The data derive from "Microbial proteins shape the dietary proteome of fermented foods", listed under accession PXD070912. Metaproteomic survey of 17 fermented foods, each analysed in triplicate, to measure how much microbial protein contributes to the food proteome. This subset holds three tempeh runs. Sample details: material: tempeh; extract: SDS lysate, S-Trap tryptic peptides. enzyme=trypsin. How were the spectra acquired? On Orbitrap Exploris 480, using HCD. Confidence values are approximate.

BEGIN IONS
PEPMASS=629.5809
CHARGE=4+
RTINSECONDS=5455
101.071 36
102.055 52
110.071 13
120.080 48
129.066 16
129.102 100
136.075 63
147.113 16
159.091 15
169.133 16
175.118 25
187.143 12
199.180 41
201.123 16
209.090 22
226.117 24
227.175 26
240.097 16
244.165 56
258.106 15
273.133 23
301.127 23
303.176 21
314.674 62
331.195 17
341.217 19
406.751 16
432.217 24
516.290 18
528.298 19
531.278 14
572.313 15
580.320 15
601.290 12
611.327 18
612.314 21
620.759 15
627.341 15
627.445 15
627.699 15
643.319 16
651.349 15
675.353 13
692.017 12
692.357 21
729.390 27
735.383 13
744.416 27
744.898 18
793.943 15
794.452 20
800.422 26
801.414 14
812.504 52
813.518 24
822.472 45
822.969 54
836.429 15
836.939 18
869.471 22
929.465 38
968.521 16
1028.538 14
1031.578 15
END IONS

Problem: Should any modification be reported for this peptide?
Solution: No reportable modification.

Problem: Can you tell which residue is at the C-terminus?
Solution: Arginine, symbol R.

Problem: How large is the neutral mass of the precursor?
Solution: Computed: 2514.294 Da. Method: (m/z − 1.00728) × 4.

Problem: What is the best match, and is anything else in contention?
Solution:
  IITEAVGGQVVEQYVEATPVEAGR (high, 99%)

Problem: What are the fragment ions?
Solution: {"136.08": "imm(Y)", "314.67": "y6^2", "102.06": "imm(E)", "199.18": "a2", "929.47": "y9", "101.07": "imm(Q)", "729.39": "y7", "227.18": "b2", "800.42": "y8", "175.12": "y1", "432.22": "y4", "869.47": "b9", "303.18": "y3", "528.30": "b5", "240.10": "int(EAG-H2O)", "258.11": "int(EAG)", "1028.54": "y10"}

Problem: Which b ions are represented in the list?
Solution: b2, b5 and b9.

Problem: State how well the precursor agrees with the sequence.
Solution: The theoretical m/z is 629.5814, which gives an error of -0.8 ppm.

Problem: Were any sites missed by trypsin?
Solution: Missed sites: 0.

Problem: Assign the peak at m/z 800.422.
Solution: The peak at m/z 800.422 is assigned to y8, which represents the last 8 residues (ATPVEAGR), charge 1+.